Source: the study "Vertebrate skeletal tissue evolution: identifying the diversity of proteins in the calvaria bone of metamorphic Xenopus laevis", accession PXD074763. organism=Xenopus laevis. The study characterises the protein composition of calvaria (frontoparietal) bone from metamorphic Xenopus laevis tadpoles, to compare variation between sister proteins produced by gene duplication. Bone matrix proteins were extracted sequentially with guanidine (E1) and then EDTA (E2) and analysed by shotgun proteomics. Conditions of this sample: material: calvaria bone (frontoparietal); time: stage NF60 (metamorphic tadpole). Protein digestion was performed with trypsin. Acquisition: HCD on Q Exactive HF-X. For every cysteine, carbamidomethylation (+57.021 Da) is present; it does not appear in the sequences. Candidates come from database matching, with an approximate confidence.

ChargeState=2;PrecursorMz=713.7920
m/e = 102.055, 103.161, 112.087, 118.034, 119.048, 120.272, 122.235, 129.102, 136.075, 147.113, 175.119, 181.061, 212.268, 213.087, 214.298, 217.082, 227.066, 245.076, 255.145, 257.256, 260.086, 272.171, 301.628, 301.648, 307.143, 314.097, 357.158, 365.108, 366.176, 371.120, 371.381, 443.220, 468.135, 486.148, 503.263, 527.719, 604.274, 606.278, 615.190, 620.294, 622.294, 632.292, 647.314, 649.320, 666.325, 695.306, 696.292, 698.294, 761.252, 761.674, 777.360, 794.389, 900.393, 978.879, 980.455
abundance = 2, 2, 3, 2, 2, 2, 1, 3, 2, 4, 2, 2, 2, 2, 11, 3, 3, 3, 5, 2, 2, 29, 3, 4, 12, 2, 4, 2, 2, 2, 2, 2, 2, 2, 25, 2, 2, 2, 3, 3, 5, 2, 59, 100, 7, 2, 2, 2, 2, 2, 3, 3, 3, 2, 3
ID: EDSDGEQYPVCK, almost certain
Modifications: only the fixed ones | Monoisotopic mass: 1425.5718 Da | Backbone bonds with an ion: 7 of 11 | Stretches of unproven order: E1-D2, S3-D4, G5-E6, P9-V10
Peak identities: y_1+ at 147.113, y_2+ at 307.143, y_4+ at 503.263, y_5+ at 666.325, y_6+ at 794.389, y_8+ at 980.455, b_2+ at 245.076, b_7+ at 761.252, y_1-H2O+ at 129.102, y_6-NH3+ at 777.360, b_2-H2O+ at 227.066, b_3-H2O+ at 314.097, b_5-H2O+ at 486.148, b_6-H2O+ at 615.190, a_1+ at 102.055, a_2+ at 217.082, internal SDG at 260.086, internal PVC at 357.158, imm Y at 136.075